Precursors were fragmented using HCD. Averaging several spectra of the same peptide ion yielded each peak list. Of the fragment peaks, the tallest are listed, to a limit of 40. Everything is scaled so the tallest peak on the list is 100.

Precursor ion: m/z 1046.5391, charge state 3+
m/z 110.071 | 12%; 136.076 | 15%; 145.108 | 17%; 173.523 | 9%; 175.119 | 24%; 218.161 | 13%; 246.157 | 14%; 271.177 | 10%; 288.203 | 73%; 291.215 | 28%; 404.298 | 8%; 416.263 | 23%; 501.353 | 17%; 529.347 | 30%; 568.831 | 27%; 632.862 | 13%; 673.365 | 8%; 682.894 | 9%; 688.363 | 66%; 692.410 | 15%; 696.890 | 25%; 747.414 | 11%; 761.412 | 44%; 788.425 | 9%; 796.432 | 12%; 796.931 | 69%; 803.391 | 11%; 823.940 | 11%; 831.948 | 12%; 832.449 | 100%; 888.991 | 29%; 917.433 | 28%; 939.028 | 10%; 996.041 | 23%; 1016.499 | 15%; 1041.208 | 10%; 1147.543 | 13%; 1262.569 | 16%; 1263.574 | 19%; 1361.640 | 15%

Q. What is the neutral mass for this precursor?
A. Result 3136.595 Da; calc: (m/z − 1.00728) × 3.

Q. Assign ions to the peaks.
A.
175.119 y1
288.203 y2
688.363 y6
803.391 y7
917.433 y8
1016.499 y9
1147.543 y10
1262.569 y11
1361.640 y12
246.157 b1
416.263 b3
529.347 b4
692.410 b5
568.831 b8++
632.862 b9++
696.890 b10++
761.412 b11++
796.931 b12++
832.449 b13++
888.991 b14++
996.041 b16++
271.177 y2-NH3
788.425 b12-NH3++
823.940 b13-NH3++
218.161 a1
501.353 a4
136.076 Imm-Y
145.108 whole tag
1263.574 y11 13C

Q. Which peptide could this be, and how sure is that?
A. [iTRAQ4plex]-TLGLYGK[iTRAQ4plex]DQQEAALVDMVNDGVEDLR (prob. 99%)

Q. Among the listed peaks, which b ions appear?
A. b1, b3, b4, b5, b8, b9, b10, b11, b12, b13, b14 and b16.